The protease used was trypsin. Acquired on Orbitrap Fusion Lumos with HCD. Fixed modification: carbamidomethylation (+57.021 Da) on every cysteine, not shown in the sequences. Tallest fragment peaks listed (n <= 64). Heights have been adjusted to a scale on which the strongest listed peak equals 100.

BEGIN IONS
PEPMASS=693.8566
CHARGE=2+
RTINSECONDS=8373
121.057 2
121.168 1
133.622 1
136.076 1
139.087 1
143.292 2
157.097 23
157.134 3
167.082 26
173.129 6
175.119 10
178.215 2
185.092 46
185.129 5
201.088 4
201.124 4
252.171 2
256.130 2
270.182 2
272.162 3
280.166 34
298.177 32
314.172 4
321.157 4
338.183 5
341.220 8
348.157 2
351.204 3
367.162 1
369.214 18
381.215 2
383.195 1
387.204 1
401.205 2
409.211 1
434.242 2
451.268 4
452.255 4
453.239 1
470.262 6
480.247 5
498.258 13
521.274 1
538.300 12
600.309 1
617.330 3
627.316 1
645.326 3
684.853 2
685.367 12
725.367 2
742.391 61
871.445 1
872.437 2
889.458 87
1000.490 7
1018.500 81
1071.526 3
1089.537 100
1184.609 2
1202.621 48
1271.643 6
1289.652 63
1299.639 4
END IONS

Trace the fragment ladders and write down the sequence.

Precursor at m/z 693.8566 and 2+, hence neutral mass 1385.699 Da.

Reading the y ions from the C-terminus, with water plus a proton (19.018) as the start:
y1 175.119: +156.101 = R
y2 338.183: +163.064 = Y
y3 451.268: +113.085 = L/I
y4 538.300: +87.032 = S
y5 685.367: +147.067 = F
y6 742.391: +57.024 = G
y7 889.458: +147.067 = F
y8 1018.500: +129.042 = E
y9 1089.537: +71.037 = A
y10 1202.621: +113.084 = L/I
y11 1289.652: +87.031 = S
Intact peptide (MH+) less the final y ion: 97.05 = P

b series, N-terminal residue first, counted from a proton (1.007):
b2 185.092: +184.085 = perhaps P + S (order unknown)
b3 298.177: +113.085 = L/I
b4 369.214: +71.037 = A
b5 498.258: +129.044 = E
b6 645.326: +147.068 = F

The match is the peptide PSLAEFGFSLYR. Its calculated mass is 1385.698 Da. The ladders do not distinguish L from I.

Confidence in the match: confident
Interpreted peaks: 136.076 [imm(Y)], 157.097 [a_2], 157.134 [internal LA-CO], 167.082 [b_2-H2O], 173.129 [internal SL-CO], 175.119 [y_1], 185.092 [b_2], 185.129 [internal LA], 201.088 [internal AE], 201.124 [internal SL], 270.182 [a_3], 272.162 [internal SLA], 280.166 [b_3-H2O], 298.177 [b_3], 314.172 [internal LAE], 321.157 [y_2-NH3], 338.183 [y_2], 341.220 [a_4], 348.157 [internal AEF], 351.204 [b_4-H2O], 369.214 [b_4], 401.205 [internal SLAE], 434.242 [y_3-NH3], 451.268 [y_3], 470.262 [a_5], 480.247 [b_5-H2O], 498.258 [b_5], 521.274 [y_4-NH3], 538.300 [y_4], 617.330 [a_6], 627.316 [b_6-H2O], 645.326 [b_6], 684.853 [prec-H2O++], 685.367 [y_5], 725.367 [y_6-NH3], 742.391 [y_6], 871.445 [y_7-H2O], 872.437 [y_7-NH3], 889.458 [y_7], 1000.490 [y_8-H2O], 1018.500 [y_8], 1071.526 [y_9-H2O], 1089.537 [y_9], 1184.609 [y_10-H2O], 1202.621 [y_10], 1271.643 [y_11-H2O], 1289.652 [y_11]